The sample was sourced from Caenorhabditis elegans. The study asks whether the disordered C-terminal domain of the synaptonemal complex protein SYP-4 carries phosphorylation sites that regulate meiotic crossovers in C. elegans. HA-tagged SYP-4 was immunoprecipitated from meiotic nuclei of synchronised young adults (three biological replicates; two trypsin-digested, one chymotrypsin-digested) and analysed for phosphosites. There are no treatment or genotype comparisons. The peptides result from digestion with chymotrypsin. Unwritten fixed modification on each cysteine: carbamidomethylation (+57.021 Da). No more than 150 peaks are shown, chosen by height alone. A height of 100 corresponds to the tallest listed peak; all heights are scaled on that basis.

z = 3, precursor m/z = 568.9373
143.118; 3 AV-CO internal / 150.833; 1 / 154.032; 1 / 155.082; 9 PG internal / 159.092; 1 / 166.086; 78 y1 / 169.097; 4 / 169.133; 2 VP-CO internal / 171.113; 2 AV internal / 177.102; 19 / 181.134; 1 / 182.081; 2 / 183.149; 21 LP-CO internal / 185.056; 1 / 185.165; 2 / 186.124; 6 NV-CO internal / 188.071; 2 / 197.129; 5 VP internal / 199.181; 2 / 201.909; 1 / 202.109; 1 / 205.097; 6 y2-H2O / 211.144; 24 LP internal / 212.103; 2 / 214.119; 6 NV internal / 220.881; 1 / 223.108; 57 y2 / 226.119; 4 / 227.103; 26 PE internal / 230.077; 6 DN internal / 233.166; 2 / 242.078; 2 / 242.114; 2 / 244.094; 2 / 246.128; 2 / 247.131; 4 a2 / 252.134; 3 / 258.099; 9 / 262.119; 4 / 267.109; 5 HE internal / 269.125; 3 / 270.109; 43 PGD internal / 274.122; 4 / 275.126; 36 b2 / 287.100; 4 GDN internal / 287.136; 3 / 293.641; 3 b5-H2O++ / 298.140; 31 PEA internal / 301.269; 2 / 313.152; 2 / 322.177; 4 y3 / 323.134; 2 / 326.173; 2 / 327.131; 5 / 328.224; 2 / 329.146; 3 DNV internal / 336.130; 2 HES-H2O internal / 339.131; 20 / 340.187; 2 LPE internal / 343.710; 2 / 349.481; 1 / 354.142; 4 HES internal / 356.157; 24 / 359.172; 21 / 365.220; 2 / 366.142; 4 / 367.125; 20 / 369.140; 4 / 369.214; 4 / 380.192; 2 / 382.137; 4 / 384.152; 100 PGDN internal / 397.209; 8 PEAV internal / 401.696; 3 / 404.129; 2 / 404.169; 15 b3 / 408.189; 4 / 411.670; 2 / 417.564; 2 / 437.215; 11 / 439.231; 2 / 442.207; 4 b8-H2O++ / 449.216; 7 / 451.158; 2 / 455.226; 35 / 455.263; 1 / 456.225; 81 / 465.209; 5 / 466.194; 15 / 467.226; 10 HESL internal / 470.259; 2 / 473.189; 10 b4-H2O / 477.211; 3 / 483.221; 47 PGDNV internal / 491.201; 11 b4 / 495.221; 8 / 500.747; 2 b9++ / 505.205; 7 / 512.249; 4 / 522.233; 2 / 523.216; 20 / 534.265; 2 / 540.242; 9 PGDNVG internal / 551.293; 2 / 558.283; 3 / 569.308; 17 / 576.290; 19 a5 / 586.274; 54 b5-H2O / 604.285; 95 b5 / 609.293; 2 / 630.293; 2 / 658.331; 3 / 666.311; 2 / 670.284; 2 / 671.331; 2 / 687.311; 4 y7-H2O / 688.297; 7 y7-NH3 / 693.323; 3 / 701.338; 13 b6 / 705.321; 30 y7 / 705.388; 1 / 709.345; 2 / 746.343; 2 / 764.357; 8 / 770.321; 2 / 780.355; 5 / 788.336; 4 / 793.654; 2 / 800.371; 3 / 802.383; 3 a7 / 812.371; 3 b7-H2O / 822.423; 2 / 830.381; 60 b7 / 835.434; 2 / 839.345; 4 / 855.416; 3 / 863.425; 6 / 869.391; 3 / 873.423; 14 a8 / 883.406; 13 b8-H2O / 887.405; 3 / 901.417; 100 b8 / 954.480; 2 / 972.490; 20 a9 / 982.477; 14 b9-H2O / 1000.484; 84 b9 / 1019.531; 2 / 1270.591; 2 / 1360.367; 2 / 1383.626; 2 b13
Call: HHESLPEAVPGDNVGF
Conf.: 99%
Modifications: none
Calculated mass: 1703.7903 Da
Error: -0.2 ppm
Explained intensity: 69%
Cleavages seen: 11 of 15
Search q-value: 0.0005
Order not shown by the fragments: P10-N13